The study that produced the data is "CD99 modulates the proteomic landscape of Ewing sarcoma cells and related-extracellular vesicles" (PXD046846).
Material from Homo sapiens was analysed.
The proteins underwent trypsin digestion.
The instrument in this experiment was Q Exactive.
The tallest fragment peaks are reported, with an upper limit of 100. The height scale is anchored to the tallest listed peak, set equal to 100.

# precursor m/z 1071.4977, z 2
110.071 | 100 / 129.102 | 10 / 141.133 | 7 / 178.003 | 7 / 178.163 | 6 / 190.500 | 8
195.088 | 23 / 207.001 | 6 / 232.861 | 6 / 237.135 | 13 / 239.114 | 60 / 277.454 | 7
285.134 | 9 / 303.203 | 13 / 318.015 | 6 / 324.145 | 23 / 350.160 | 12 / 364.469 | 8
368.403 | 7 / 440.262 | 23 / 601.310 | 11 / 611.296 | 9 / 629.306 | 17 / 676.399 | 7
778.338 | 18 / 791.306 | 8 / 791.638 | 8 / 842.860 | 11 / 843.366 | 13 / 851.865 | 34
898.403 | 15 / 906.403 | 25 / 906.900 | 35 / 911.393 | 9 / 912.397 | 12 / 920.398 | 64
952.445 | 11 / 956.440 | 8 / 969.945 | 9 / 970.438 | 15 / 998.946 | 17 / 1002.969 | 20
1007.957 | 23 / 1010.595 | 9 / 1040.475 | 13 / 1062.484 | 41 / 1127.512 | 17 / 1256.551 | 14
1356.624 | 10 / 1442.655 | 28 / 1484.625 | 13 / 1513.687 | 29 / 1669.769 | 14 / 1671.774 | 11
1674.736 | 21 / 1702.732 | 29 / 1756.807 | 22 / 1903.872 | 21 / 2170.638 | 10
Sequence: HTFSGVASVESSSGEAFHVGK with a sodium ion in place of a proton (+21.982 Da); the site is not settled
Match probability: 90%
Protein match: Alpha-2-HS-glycoprotein (AHSG, P12763)
Ion assignments: 303.20 (y_3), 440.26 (y_4), 1040.48 (y_10), 1127.51 (y_11), 1256.55 (y_12), 1442.66 (y_14), 1513.69 (y_15), 1669.77 (y_17), 1756.81 (y_18), 1903.87 (y_19), 952.45 (y_19++), 1002.97 (y_20++), 239.11 (b_2), 629.31 (b_6), 1484.63 (b_15), 778.34 (b_16++), 1702.73 (b_17), 851.87 (b_17++), 920.40 (b_18++), 969.95 (b_19++), 129.10 (y_1-H2O), 611.30 (b_6-H2O), 842.86 (b_17-H2O++), 911.39 (b_18-H2O++), 601.31 (a_6), 1674.74 (a_17), 1062.48 (prec-H2O++), 237.14 (HV internal), 285.13 (FH internal), 110.07 (imm H), 843.37 (b_17-H2O++ isotope)